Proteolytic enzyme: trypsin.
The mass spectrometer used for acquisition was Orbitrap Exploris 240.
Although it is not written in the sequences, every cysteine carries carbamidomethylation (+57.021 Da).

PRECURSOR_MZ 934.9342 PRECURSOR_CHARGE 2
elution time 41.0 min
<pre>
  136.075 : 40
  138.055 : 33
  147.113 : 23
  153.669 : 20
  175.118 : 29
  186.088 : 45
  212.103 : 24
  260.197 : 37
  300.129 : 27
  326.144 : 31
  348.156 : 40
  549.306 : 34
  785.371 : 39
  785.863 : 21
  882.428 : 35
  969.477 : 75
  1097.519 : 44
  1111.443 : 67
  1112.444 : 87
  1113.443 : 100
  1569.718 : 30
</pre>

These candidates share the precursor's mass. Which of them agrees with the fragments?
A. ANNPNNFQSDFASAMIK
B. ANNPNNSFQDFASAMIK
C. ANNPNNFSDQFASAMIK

ANNPNNFQSDFASAMIK (A). The counts of b and y ions that match are 10 for A, 8 for B and 8 for C.

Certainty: 0.99
Labelled peaks: 147.113 (y1), 186.088 (b2), 212.103 (internal NP), 260.197 (y2), 300.129 (b3), 326.144 (internal NNP), 549.306 (y5), 785.371 (y14²⁺), 882.428 (y8), 969.477 (y9), 1097.519 (y10), 1569.718 (y14)